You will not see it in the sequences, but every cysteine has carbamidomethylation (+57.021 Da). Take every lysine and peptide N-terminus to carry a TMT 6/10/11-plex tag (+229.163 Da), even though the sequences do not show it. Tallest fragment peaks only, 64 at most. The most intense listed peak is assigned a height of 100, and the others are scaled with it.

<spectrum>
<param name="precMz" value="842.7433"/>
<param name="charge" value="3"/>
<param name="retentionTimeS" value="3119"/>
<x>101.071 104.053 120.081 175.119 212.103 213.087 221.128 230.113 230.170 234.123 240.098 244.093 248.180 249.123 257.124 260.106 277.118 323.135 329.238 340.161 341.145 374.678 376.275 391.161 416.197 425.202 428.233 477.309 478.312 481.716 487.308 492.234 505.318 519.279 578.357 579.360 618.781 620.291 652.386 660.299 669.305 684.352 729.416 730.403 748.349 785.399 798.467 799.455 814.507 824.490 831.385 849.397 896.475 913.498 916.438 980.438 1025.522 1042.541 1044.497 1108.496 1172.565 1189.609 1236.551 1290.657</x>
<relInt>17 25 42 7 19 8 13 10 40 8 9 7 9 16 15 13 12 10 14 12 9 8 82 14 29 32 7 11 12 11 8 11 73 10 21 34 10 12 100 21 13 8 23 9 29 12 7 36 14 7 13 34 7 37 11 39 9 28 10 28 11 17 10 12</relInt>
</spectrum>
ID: M(+15.99)DQQTMQQTFENFFEK
P(correct): 99%
PTMs: oxidation on M1; Chemical formula: C105[13C]8H170N24[15N]2O35S2; Calculated monoisotopic mass: 2525.1972 Da; Precursor mass error: +4.3 ppm; Backbone bonds with an ion: 14 of 15; Protein: Uncharacterized protein (DQK91_14245, A0A6P1ZEN1)
Assignments: 376.28 is y1; 505.32 is y2; 652.39 is y3; 799.46 is y4; 913.50 is y5; 1042.54 is y6; 1189.61 is y7; 1290.66 is y8; 492.23 is b2; 620.29 is b3; 748.35 is b4; 849.40 is b5; 980.44 is b6; 1108.50 is b7; 1236.55 is b8; 487.31 is y2-H2O; 896.48 is y5-NH3; 1025.52 is y6-NH3; 428.23 is b2-CH4SO; 684.35 is b4-CH4SO; 785.40 is b5-CH4SO; 831.39 is b5-H2O; 916.44 is b6-CH4SO; 1044.50 is b7-CH4SO; 212.10 is internal QT-H2O; 221.13 is internal TF-CO; 230.11 is internal QT; 244.09 is internal DQ; 249.12 is internal TF; 257.12 is internal QQ; 260.11 is internal MQ; 277.12 is internal FE; 391.16 is internal FEN; 101.07 is imm Q; 104.05 is imm M; 120.08 is imm F; 230.17 is intact tag

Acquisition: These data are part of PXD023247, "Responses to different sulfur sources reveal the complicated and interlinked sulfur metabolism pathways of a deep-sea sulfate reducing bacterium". Material from Oceanidesulfovibrio marinus was analysed. The peptides come from proteins digested with trypsin. The mass spectrometer used was Q Exactive Plus, with HCD as the fragmentation method.